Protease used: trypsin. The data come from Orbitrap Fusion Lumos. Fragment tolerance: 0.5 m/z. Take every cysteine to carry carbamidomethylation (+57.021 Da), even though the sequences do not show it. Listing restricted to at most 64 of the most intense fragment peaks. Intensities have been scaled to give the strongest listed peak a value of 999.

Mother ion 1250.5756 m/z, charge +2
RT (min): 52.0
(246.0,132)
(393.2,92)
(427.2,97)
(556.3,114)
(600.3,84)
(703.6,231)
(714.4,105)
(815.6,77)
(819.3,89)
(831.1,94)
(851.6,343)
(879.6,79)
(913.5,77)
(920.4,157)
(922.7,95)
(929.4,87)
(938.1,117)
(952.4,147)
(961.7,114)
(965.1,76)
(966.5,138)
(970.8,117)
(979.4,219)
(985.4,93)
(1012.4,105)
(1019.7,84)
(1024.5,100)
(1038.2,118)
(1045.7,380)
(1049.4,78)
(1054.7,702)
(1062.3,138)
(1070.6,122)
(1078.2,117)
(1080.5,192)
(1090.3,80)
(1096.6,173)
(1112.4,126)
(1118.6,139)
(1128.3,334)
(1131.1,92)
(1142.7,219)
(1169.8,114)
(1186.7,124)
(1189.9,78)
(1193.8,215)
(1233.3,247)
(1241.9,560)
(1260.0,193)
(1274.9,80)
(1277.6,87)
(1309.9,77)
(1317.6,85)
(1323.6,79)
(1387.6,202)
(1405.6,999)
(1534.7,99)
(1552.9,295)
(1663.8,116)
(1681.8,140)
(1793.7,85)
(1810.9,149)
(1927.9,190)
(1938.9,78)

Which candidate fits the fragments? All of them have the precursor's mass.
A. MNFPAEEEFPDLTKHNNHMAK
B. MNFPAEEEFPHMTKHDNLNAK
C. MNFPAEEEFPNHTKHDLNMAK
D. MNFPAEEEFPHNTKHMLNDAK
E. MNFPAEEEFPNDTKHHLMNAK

MNFPAEEEFPDLTKHNNHMAK, candidate A.

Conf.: 0.99
Fragment assignments:
- 246.0: b(2)
- 393.2: b(3)
- 600.3: y(5)
- 703.6: y(12)^2
- 714.4: y(6)
- 819.3: b(7)
- 851.6: y(7)
- 920.4: a(8)
- 970.8: y(16)^2
- 979.4: y(8)
- 1045.7: y(18)-H2O^2
- 1054.7: y(18)^2
- 1078.2: b(9)-NH3
- 1080.5: y(9)
- 1128.3: y(19)^2
- 1193.8: y(10)
- 1241.9: precursor-H2O^2
- 1387.6: y(12)-H2O
- 1405.6: y(12)
- 1534.7: y(13)-H2O
- 1552.9: y(13)
- 1663.8: y(14)-H2O
- 1681.8: y(14)
- 1793.7: y(15)-NH3
- 1810.9: y(15)